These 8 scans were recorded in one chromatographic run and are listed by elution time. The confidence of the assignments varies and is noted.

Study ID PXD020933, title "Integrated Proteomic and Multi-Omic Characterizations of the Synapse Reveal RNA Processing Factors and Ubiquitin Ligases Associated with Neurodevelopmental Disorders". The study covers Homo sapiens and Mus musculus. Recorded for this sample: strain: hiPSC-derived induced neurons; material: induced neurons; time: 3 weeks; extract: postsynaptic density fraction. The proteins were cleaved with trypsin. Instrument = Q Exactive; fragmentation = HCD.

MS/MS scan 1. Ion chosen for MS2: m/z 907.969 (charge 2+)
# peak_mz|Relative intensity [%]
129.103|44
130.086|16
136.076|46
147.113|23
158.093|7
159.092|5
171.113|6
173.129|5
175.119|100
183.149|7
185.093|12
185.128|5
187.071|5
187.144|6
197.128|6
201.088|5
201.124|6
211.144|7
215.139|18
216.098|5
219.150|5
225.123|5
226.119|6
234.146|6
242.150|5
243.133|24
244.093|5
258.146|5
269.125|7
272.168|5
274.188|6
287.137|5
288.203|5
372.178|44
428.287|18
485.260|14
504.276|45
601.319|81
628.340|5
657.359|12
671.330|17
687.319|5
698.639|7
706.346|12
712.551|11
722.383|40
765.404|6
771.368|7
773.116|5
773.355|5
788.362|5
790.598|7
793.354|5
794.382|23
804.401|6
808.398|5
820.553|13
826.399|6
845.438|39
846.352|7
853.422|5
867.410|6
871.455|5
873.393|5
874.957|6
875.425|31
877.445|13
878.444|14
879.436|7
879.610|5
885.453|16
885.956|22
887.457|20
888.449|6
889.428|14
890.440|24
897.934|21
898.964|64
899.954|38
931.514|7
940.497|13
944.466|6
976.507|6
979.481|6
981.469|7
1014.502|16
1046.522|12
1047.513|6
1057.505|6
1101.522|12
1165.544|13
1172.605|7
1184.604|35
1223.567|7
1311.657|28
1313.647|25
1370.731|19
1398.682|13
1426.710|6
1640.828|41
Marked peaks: y1 +R 175.119; y4 +SLE 504.276; y8 875.425; y11^2 +GLR 601.319; y13^2 +IE 722.383; b2 +[+27.9949]-TI 243.133; b3 +E 372.178; b4 +I 485.260; b6 +EG 671.330; b8 +LR 940.497; b12 1311.657; b13 +S 1398.682; b15 +LE 1640.828; y1-NH3 158.093; y2-NH3 287.137; y9-NH3 1014.502; y11-NH3 1184.604; y12-NH3 1313.647; y13-NH3 1426.710; b2-H2O 225.123; a2 215.139; parent-H2O^2 898.964; GL internal 171.113; SL-CO internal 173.129; EG internal 187.071; SL internal 201.124; NE-CO internal 216.098; NE internal 244.093
Top hit: [+27.9949]-TIEIEGLRGANESLER (confidence 70%); alternatively T[+27.9949]IEIEGLRGANESLER (confidence 15%)
These differ only in where the modification sits.

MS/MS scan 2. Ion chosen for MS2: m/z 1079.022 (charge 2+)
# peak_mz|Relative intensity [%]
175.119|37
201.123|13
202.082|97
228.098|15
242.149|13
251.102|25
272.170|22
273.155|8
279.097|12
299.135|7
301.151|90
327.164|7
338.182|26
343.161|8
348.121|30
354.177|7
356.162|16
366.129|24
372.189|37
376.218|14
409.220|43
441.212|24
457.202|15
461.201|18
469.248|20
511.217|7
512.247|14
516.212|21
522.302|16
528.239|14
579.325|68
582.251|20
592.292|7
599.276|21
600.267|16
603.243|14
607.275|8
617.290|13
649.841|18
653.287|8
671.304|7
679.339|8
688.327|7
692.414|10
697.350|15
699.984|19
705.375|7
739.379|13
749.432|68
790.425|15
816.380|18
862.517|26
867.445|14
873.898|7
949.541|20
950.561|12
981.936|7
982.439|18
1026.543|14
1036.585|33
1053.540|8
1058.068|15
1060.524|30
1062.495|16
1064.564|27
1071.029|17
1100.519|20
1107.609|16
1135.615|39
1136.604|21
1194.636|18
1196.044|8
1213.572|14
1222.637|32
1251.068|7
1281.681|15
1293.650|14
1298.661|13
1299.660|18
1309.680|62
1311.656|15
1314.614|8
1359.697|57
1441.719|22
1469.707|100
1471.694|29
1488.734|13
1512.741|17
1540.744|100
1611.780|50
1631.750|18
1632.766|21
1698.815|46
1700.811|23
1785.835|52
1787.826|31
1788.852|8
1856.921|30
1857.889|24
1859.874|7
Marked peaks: y1 +R 175.119; y2 +Y 338.182; y3 +A 409.220; y4 +L 522.302; y5 +G 579.325; y6 +L 692.414; y7 +G 749.432; y8 +L 862.517; y9 +S 949.541; y11 +AS[+27.9949] 1135.615; y12 +S 1222.637; y13 +S 1309.680; y14 +C[+57.0215] 1469.707; y15 +A 1540.744; y16 +A 1611.780; y17 +S 1698.815; y18 +S 1785.835; b2 +SN 202.082; b3 +V 301.151; b4 +A 372.189; b7 +SSA 617.290; b8 +A 688.327; b4-H2O 354.177; b5-H2O 441.212; b6-H2O 528.239; b7-H2O 599.276; b7-NH3 600.267; b8-NH3 671.304; a3 273.155; SL internal 201.123; GLA internal 242.149
Top hit: SNVASSAAC[+57.0215]SSAS[+27.9949]SLGLGLAYR (confidence 45%); alternatively SNVASSAAC[+57.0215]SS[+27.9949]ASSLGLGLAYR (confidence 25%); alternatively SNVASSAAC[+57.0215]S[+27.9949]SASSLGLGLAYR (confidence 15%)
These differ only in where the modification sits.

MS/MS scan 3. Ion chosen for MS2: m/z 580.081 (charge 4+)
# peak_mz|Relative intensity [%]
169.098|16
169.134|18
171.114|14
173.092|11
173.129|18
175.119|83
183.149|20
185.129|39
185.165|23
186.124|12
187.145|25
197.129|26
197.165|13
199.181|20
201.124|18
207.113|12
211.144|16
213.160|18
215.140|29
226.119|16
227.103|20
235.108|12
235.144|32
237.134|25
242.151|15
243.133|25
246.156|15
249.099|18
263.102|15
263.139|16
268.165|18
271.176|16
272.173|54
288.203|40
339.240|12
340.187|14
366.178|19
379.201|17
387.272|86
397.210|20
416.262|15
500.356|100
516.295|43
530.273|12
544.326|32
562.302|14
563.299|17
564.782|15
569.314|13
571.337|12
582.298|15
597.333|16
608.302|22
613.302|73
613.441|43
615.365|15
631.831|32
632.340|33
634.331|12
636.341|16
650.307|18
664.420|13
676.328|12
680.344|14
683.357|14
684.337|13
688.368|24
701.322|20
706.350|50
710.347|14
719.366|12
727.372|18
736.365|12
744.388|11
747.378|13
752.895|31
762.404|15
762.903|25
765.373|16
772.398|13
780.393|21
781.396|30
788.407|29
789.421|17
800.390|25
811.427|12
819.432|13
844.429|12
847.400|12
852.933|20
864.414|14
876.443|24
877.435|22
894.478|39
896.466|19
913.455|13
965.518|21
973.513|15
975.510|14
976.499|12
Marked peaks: y1 +R 175.119; y2 +L 288.203; y3 +V 387.272; y4 +L 500.356; y5 +L 613.441; b2 +VH 237.134; b3 +E 366.178; b5 +LE 608.302; b6 +Q 736.365; b7 +Q 864.414; b9^2 +NK[+57.0215] 582.298; b10^2 +V 631.831; b11^2 +L 688.368; b12^2 +E 752.895; b13^2 +A 788.407; b14^2 +E 852.933; y2-NH3 271.176; b7-NH3 847.400; b12-NH3^2 744.388; b14-NH3^2 844.429
Top hit: VHELEQQNK[+57.0215]VLEAELLVLR (confidence 70%)

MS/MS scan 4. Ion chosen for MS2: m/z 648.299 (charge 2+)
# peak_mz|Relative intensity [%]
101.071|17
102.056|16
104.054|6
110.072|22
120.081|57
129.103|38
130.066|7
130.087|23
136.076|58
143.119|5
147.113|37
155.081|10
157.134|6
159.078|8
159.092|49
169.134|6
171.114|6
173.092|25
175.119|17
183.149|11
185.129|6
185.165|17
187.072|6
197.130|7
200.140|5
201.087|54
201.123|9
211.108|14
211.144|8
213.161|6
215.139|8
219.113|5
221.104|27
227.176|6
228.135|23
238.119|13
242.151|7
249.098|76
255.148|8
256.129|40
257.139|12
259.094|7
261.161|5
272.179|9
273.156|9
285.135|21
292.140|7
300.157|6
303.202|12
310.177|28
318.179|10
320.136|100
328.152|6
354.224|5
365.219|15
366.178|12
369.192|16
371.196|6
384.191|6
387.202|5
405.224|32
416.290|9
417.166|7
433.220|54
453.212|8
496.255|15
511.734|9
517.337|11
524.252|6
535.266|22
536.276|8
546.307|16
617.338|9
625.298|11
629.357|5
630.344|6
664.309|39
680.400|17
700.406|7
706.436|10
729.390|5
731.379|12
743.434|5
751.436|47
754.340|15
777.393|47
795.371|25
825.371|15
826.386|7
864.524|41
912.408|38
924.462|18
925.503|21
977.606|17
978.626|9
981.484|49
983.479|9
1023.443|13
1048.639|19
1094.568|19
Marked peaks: y1 +K 147.113; y2 +Y 310.177; y3 +W 496.255; y4 +E 625.298; y5 +E 754.340; y6 +A 825.371; y7 +S 912.408; b2 +[+27.9949]-NL 256.129; b3 +Q 384.191; y1-H2O 129.103; y1-NH3 130.087; y8-NH3 1023.443; y8-H2O^2 511.734; b2-H2O 238.119; b3-H2O 366.178; b4-H2O 453.212; b5-H2O 524.252; a2 228.135; Imm-Q 101.071; Imm-E 102.056; Imm-Y 136.076; Imm-W 159.092
Top hit: [+27.9949]-NLQSAEEWYK (confidence 80%)

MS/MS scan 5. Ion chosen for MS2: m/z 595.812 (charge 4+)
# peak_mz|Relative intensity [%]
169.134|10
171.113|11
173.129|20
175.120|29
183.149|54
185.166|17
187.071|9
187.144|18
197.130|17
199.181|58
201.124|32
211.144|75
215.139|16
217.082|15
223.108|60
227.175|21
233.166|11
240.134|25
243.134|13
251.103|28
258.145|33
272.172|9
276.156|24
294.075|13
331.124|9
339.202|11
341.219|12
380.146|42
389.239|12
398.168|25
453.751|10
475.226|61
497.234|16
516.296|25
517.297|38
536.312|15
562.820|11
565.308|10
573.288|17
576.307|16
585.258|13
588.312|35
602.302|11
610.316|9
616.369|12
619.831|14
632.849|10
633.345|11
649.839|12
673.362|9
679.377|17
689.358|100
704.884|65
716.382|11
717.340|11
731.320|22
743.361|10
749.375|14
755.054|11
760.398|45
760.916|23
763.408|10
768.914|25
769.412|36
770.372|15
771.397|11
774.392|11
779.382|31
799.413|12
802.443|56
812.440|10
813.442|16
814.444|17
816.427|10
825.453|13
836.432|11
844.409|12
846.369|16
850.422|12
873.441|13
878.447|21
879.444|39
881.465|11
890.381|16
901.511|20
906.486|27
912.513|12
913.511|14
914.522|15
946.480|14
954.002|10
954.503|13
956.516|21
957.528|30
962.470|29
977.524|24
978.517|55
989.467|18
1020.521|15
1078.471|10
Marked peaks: y2 +EK 276.156; y3 +I 389.239; y4 +F 536.312; y10^2 619.831; y12^2 +GL 704.884; y13^2 +Q 768.914; y14^2 +L 825.453; y16^2 +EQ 954.002; y19^3 +N[+0.9840]EK 760.398; b2 +TN[+0.9840] 217.082; b6 731.320; b7 +L 844.409; b15^2 873.441; y2-H2O 258.145; b5-H2O 585.258; y13^2 13C 769.412; y16^2 13C 954.503
Top hit: TN[+0.9840]EKEQLQGLNDRFAVFIEK (confidence 95%)

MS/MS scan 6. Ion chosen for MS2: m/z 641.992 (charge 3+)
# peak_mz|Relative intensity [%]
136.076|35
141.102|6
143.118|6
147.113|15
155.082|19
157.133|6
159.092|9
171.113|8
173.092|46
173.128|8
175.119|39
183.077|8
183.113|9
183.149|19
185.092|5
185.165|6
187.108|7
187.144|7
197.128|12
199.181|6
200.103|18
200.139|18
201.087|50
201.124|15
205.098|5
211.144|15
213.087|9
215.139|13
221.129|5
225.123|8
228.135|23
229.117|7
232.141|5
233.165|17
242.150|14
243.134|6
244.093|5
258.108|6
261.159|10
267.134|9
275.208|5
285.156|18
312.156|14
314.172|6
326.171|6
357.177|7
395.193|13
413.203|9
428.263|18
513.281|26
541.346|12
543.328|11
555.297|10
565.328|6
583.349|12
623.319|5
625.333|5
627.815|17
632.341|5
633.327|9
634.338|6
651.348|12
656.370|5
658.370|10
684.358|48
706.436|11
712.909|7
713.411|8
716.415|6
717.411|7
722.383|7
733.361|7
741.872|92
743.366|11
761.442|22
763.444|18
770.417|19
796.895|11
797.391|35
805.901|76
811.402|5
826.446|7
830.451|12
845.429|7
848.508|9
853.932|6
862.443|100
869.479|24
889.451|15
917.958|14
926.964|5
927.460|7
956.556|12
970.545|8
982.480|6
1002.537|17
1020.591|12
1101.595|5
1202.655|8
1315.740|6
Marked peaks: y1 +R 175.119; y5 651.348; y6 +A 722.383; y8^2 +RF 513.281; y10^2 +ND 627.815; y11^2 +L 684.358; y12^2 +D 741.872; y13^2 +Q 805.901; y14^2 +L 862.443; y15^2 +Q[+0.9840] 926.964; b2 +AQ[+0.9840] 201.087; b3 +L 314.172; y12-NH3^2 733.361; y13-H2O^2 796.895; y13-NH3^2 797.391; y14-NH3^2 853.932; y15-H2O^2 917.958; b2-H2O 183.077; a2 173.092; LN-CO internal 200.139; DL-CO internal 201.124; Q[+0.9840]L-CO internal 215.139; LN internal 228.135; DL internal 229.117; FI-CO internal 233.165; LQ internal 242.150; Q[+0.9840]L internal 243.134; QD internal 244.093; FI internal 261.159; LQD internal 357.177; y15^2 13C 927.460
Top hit: AQ[+0.9840]LQDLNDRFASFIER (confidence 98%)

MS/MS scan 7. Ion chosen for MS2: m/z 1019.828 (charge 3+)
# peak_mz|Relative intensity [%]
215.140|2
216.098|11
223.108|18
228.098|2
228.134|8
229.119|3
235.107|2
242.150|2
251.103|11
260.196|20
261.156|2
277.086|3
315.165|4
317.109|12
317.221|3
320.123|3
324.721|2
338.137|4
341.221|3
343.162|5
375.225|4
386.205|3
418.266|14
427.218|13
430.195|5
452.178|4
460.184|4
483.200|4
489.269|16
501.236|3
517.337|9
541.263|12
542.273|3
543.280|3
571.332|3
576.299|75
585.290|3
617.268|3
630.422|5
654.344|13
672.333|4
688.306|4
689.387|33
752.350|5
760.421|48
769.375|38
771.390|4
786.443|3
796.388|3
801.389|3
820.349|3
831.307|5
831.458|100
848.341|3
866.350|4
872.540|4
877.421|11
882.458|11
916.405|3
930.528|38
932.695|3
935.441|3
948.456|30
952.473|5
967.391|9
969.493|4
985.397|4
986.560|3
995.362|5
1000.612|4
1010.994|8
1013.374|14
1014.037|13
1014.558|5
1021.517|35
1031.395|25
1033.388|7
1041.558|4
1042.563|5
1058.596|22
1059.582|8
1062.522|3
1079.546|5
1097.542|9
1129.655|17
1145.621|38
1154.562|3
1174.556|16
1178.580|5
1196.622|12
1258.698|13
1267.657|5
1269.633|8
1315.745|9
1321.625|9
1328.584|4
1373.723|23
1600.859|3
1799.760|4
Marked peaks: y2 +LK 260.196; y3 +D 375.225; y4 +N 489.269; y5 +S 576.299; y6 +I 689.387; y7 +A 760.421; y8 +A 831.458; y9 +V 930.528; y10 +Q 1058.596; y11 +S 1145.621; y12 +L 1258.698; y13 +D 1373.723; y15 +NL 1600.859; y19^2 1014.037; b2 +SY 251.103; b3 +S 338.137; b10 1031.395; b13 +PSL 1328.584; b17 1799.760; y10-NH3 1041.558; b3-H2O 320.123; b9-H2O 866.350; b10-H2O 1013.374; a2 223.108; SQ internal 216.098; NL internal 228.134; LD internal 229.119; VAA internal 242.150; SQV internal 315.165; SND internal 317.109; NLD internal 343.162; SQVA internal 386.205; PSLE internal 427.218; ISND internal 430.195; PSLEN internal 541.263; PSLENL internal 654.344; y10-NH3 13C 1042.563
Top hit: SYSS[+27.9949]SSGSLM[+15.9949]PSLENLDLSQVAAISNDLK (confidence 25%); alternatively SYSSSSGS[+27.9949]LM[+15.9949]PSLENLDLSQVAAISNDLK (confidence 20%); alternatively SYSSS[+27.9949]SGSLM[+15.9949]PSLENLDLSQVAAISNDLK (confidence 20%); alternatively SYSSSS[+27.9949]GSLM[+15.9949]PSLENLDLSQVAAISNDLK (confidence 20%)
These differ only in where the modification sits.

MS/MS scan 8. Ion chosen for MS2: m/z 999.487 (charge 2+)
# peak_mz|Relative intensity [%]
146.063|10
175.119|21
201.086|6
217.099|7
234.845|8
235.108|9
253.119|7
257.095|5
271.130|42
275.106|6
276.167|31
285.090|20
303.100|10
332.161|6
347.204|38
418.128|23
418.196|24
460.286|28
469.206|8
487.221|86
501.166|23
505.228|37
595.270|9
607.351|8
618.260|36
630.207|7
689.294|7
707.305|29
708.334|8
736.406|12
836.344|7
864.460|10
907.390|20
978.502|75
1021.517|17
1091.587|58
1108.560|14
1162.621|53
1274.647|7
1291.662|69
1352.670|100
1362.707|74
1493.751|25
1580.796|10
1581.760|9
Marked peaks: y1 +R 175.119; y2 +T 276.167; y3 +A 347.204; y4 +L 460.286; y5 +F 607.351; y6 +E 736.406; y7 +Q 864.460; y8 +N 978.502; y9 +L 1091.587; y10 +A 1162.621; y11 +E 1291.662; y12 +A 1362.707; y13 +M 1493.751; y14 +S 1580.796; b2 +[+42.0106]-LD 271.130; b3 +F 418.196; b4 +S 505.228; b6 +MA 707.305; b7 +E 836.344; b8 +A 907.390; y11-NH3 1274.647; b2-H2O 253.119; b4-H2O 487.221; b5-H2O 618.260; b6-H2O 689.294; AE internal 201.086; FS-H2O internal 217.099; FS internal 235.108
Top hit: [+42.0106]-LDFSMAEALNQEFLATR (confidence 90%)